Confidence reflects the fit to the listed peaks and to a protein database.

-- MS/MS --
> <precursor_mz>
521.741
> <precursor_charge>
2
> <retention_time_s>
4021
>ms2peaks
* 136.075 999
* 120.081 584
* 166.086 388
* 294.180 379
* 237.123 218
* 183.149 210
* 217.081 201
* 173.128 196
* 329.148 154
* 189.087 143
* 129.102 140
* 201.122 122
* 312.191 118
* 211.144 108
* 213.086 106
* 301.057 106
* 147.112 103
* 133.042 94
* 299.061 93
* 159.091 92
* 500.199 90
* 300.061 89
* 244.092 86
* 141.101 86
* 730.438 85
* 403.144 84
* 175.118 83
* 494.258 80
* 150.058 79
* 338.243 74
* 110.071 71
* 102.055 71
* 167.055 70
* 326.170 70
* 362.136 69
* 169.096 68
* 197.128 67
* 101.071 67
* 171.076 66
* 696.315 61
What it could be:
#1 SEADPITYF: 99%
Mods: none
Elemental formula: C48H67N9O17
Calculated monoisotopic mass: 1041.4655 Da
Explained intensity: 62%
Backbone bonds with an ion: 5 of 8
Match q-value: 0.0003
Protein match: Cystatin-B-like (LOC116289937, A0A6P8HAV4)
Measured neutral mass: 1041.467 Da
Order not fixed by the main ion series: S1-E2, A3-D4, I6-T7
Matched peaks:
166.086: y1+
329.148: y2+
217.081: b2+
403.144: b4+
500.199: b5+
696.315: b7-H2O+
189.087: a2+
183.149: PI-CO internal
211.144: PI internal
213.086: DP internal
294.180: PIT-H2O internal
312.191: PIT internal
326.170: DPI internal
102.055: Imm-E
120.081: Imm-F
136.075: Imm-Y

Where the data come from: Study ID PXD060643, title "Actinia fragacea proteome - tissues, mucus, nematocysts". organism=Actinia fragacea. Sample conditions: material: nematocysts; extract: SDT buffer protein extract, trypsin digest. The digesting enzyme was trypsin. Acquired on Q Exactive HF.